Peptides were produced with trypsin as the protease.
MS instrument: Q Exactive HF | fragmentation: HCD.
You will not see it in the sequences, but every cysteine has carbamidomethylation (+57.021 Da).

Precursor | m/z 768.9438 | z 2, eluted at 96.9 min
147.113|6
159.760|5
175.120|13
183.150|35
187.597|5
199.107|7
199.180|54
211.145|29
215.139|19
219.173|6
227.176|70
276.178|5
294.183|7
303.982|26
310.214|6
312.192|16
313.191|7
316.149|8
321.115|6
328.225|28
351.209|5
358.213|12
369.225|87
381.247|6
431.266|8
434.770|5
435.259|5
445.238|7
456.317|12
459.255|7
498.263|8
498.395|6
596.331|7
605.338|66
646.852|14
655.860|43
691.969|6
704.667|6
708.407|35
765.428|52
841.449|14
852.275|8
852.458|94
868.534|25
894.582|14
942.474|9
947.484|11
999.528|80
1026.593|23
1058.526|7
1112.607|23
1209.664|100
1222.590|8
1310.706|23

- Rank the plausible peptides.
  1. LITPLFSGPLEPPR | 99%

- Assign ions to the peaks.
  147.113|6 ?
159.760|5 ?
175.120|13 y1
183.150|35 internal PL-CO
187.597|5 ?
199.107|7 internal TP
199.180|54 a2
211.145|29 internal PL
215.139|19 internal IT
219.173|6 ?
227.176|70 b2
276.178|5 ?
294.183|7 internal ITP-H2O
303.982|26 ?
310.214|6 b3-H2O
312.192|16 internal ITP
313.191|7 ?
316.149|8 ?
321.115|6 ?
328.225|28 b3
351.209|5 ?
358.213|12 internal PLF
369.225|87 y3
381.247|6 ?
431.266|8 ?
434.770|5 ?
435.259|5 ?
445.238|7 ?
456.317|12 ?
459.255|7 ?
498.263|8 y4
498.395|6 ?
596.331|7 y11-H2O++
605.338|66 y11++
646.852|14 y12-H2O++
655.860|43 y12++
691.969|6 ?
704.667|6 ?
708.407|35 y6
765.428|52 y7
841.449|14 ?
852.275|8 ?
852.458|94 y8
868.534|25 ?
894.582|14 ?
942.474|9 ?
947.484|11 ?
999.528|80 y9
1026.593|23 ?
1058.526|7 ?
1112.607|23 y10
1209.664|100 y11
1222.590|8 ?
1310.706|23 y12